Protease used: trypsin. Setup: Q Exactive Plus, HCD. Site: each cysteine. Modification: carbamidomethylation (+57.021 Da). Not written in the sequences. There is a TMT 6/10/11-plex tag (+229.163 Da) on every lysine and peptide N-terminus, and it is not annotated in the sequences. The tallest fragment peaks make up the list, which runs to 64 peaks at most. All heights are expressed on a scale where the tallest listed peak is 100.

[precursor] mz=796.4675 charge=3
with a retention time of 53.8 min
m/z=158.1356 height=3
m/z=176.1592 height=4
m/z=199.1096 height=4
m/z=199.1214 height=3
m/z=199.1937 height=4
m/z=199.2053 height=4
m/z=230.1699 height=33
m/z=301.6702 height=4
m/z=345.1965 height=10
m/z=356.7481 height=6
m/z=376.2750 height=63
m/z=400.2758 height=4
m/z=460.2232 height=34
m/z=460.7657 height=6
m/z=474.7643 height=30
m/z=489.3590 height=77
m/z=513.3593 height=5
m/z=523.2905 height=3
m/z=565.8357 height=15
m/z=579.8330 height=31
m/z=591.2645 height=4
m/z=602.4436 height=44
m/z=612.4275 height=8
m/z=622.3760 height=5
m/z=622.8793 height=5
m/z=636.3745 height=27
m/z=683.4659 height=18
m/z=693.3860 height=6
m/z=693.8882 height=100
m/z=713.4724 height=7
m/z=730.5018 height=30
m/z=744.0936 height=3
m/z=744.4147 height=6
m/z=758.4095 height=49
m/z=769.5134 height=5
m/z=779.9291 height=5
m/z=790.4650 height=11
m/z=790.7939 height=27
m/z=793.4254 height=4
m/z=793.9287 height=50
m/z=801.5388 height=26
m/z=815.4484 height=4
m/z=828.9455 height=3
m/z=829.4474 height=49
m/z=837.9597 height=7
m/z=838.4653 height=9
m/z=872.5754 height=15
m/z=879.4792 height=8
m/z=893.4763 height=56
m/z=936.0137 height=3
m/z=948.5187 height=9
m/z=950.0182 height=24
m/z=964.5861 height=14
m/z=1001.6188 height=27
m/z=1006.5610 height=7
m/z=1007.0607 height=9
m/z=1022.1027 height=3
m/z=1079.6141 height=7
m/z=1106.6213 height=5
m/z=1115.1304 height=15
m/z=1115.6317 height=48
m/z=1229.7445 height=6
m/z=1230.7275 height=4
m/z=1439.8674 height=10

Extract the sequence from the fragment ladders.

The neutral mass is 2386.381 Da for the 3+ precursor at m/z 796.4675.

The y series is read from the C-terminus and starts from water plus a proton (19.018):
y1 376.2750: +357.2572 = K(+229.16)
y2 489.3590: +113.0840 = L/I
y3 602.4436: +113.0846 = L/I
y4 730.5018: +128.0582 = Q
y5 801.5388: +71.0370 = A
y6 872.5754: +71.0366 = A
y7 1001.6188: +129.0434 = E
y(n) 1439.8674: +438.2486 = a gap, not read here
Final y -> MH+: 947.52 = a gap, not read here

The b ions, taken from the N-terminus, build up from a proton (1.007):
b1 345.1965: +344.1892 = D with the terminal +229.16
b2 460.2232: +115.0267 = D
b3 591.2645: +131.0413 = M
b4 948.5187: +357.2542 = K(+229.16)

Together the steps give DDMK[438.2486]EAAQLLK, with each open stretch written as its mass. Leu and Ile weigh the same, so both are written L.

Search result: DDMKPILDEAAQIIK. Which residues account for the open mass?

- PILD: calculated 438.248, observed 438.2486
Its calculated mass is 2386.375 Da, and the precursor gives 2386.381.

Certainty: secure
What each peak is:
cleaved tag	230.1699
b1	345.1965
y1	376.2750
b2	460.2232
b4(2+)	474.7643
y2	489.3590
b5(2+)	523.2905
b6(2+)	579.8330
b3	591.2645
y3	602.4436
b7(2+)	636.3745
b8(2+)	693.8882
y4-NH3	713.4724
y4	730.5018
b9(2+)	758.4095
p-H2O(3+)	790.4650
p-NH3(3+)	790.7939
b10(2+)	793.9287
y5	801.5388
b11(2+)	829.4474
y6	872.5754
b12(2+)	893.4763
b4	948.5187
b13(2+)	950.0182
y13(2+)	964.5861
y7	1001.6188
b14(2+)	1006.5610
b14(2+)+i	1007.0607
y14(2+)	1022.1027
y11	1439.8674